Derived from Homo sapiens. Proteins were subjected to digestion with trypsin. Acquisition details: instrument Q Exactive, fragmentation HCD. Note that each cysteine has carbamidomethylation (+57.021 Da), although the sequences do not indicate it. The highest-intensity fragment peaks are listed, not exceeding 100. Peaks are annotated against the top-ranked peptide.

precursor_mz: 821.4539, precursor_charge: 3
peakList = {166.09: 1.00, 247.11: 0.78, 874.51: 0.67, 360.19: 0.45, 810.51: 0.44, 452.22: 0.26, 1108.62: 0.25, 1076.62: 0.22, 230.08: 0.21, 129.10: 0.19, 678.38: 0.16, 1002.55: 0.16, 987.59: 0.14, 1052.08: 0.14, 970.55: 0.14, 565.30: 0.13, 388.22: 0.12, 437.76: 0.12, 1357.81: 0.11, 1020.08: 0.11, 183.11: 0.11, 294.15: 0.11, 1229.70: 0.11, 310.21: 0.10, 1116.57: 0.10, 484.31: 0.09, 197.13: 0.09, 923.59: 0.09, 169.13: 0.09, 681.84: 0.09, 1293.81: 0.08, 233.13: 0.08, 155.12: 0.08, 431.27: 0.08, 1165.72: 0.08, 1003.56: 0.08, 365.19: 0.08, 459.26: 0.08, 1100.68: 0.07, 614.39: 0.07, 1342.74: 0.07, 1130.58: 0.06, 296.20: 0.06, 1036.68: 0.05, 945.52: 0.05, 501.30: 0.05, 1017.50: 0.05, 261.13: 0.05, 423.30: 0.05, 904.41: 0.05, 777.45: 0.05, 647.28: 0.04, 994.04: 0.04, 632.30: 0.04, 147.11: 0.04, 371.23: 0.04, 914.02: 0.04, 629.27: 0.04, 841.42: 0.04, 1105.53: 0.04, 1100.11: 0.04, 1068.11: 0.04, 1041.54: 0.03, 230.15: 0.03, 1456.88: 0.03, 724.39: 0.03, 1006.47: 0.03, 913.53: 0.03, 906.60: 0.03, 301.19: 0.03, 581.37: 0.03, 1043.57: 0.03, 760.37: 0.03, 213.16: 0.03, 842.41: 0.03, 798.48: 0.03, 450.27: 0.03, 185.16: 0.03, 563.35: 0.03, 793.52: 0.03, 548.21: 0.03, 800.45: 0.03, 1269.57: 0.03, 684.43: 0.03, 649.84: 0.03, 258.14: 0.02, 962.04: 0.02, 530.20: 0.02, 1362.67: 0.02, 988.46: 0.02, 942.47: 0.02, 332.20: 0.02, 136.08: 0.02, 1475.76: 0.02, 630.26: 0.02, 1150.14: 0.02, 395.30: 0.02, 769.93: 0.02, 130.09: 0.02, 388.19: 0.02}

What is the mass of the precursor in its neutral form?
Taking the proton mass 1.00728 off the m/z and then multiplying by 3 gives 2461.340 Da.

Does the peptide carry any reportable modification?
Yes, the peptide has oxidation on M2 and oxidation on M21.

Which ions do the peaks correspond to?
y1-H2O: 129.10
y1-NH3: 130.09
y1: 147.11
int. PV-CO: 169.13
b2-CH4SO: 183.11
int. LV-CO: 185.16
int. PV: 197.13
int. LV: 213.16
y2-CH4SO: 230.15
int. M(ox)L-CO: 233.13
b2: 247.11
int. KE: 258.14
int. M(ox)L: 261.13
y2: 294.15
b3-CH4SO: 296.20
y3-CH4SO: 301.19
int. LPV: 310.21
a3: 332.20
b3: 360.19
y3: 365.19
int. KEL: 371.23
y4-CH4SO: 388.22
int. LLPV: 423.30
a4: 431.27
y8++: 437.76
y4: 452.22
b4: 459.26
int. KELL: 484.31
y5-CH4SO: 501.30
y5: 565.30
int. PVLISA: 581.37
y6-CH4SO: 614.39
y6: 678.38
b12++: 681.84
y7: 777.45
y8-CH4SO: 810.51
b8-CH4SO: 841.42
y8: 874.51
y17-CH4SO++: 913.53
y17-CH4SO++ isotope: 914.02
y9-CH4SO: 923.59
b9-CH4SO: 942.47
y17++: 945.52
y18-CH4SO++: 970.55
y9: 987.59
b9-H2O: 988.46
y18-NH3++: 994.04
y18++: 1002.55
b9: 1006.47
y19-CH4SO++: 1020.08
y10-CH4SO: 1036.68
b10-CH4SO: 1041.54
y19-NH3++: 1043.57
y19++: 1052.08
y20-CH4SO++: 1076.62
y20-NH3++: 1100.11
y10: 1100.68
b10: 1105.53
y20++: 1108.62
y11-CH4SO: 1165.72
y12-CH4SO: 1293.81
y12: 1357.81
b12: 1362.67
y13: 1456.88
b13: 1475.76

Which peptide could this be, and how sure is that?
{"VM(ox)LVNSMNTVKELLPVLISAM(ox)K": "99%"}

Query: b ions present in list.
b2, b3, b4, b9, b10, b12 and b13.